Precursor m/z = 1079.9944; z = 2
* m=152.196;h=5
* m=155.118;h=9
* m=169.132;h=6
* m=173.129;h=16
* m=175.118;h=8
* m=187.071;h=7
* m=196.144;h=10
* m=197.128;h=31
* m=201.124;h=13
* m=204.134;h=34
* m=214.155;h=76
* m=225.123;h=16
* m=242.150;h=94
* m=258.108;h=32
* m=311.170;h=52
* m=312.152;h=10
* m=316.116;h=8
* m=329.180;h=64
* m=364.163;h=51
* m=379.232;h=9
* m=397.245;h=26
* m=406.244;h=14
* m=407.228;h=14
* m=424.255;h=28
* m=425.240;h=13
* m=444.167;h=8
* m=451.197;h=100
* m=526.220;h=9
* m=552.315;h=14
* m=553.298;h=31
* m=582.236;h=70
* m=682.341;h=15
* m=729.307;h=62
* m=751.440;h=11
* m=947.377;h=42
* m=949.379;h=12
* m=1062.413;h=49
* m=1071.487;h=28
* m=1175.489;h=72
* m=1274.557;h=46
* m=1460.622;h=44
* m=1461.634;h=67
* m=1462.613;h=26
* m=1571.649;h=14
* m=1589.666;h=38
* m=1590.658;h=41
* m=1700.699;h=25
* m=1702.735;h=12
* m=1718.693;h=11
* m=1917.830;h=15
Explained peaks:
204.134: y2
364.163: y3
451.197: y4
582.236: y5
729.307: y6
947.377: y8
1062.413: y9
1175.489: y10
1274.557: y11
1460.622: y13
1589.666: y14
1917.830: y17
242.150: b2
329.180: b3
1571.649: y14-18
1700.699: y15-17
225.123: b2-17
311.170: b3-18
312.152: b3-17
424.255: b4-18
425.240: b4-17
552.315: b5-18
553.298: b5-17
682.341: b6-17
214.155: a2
1071.487: precursor-17^2+
173.129: LS-28 internal
187.071: EG internal
201.124: LS internal
258.108: QE internal
316.116: EGE internal
1461.634: y13 iso1
1590.658: y14 iso1
Proposed peptide: QLSLQEGEVLDSMFMSC(+57.02)GK 99%
Modified residues: carbamidomethylation on C17 | Theoretical neutral mass: 2157.9745 Da | Error: -0.1 ppm | Bond coverage: 13 of 18 | Source protein: Isocitrate dehydrogenase [NADP] (idh, Q9I0L4) | Protein positions: 213-231 | Neutral mass: 2157.974 Da

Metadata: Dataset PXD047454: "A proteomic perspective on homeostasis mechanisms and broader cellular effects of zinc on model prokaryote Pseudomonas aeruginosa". Species: Pseudomonas aeruginosa PAO1. Conditions of this sample: material: cells; medium: M9 minimal medium; time: 16 h (mid-log phase). The protease used was trypsin. Source instrument: Q Exactive.